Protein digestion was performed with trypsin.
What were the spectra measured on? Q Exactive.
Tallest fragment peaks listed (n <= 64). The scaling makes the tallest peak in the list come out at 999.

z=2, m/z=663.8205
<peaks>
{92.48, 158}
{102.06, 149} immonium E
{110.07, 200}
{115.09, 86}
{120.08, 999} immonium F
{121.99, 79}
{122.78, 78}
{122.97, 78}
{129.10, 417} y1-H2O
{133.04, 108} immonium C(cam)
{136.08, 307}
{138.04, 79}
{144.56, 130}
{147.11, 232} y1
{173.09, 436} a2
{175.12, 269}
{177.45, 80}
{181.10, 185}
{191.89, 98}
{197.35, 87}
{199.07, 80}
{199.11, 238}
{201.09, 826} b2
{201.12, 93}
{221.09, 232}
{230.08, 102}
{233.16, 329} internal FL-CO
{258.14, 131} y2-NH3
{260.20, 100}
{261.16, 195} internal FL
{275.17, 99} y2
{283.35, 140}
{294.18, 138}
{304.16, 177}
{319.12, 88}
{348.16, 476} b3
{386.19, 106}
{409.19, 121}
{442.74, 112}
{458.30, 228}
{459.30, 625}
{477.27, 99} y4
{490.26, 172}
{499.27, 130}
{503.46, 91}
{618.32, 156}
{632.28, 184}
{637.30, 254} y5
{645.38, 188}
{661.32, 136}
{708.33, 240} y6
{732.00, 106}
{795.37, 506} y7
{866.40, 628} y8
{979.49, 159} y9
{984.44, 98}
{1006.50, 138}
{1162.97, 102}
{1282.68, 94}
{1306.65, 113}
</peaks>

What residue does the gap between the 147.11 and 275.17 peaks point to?
The two peaks differ by 128.06; this matches glutamine (Q), residue mass 128.06.

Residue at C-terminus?
Lysine, written K.

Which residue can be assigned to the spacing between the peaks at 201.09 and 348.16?
Gap: 147.07 | Match: phenylalanine (F) | Residue mass: 147.07

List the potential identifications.
AEFLASAC[Carbamidomethyl]TTQK [very strong, 99%]

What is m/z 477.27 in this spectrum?
The peak at m/z 477.27 comes from y4, that is, the last 4 residues (TTQK), charge 1+.

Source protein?
Gamma-glutamylaminecyclotransferase (LOC127378561, A0A8P4KBY4), residues 74 to 85.

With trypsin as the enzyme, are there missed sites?
No.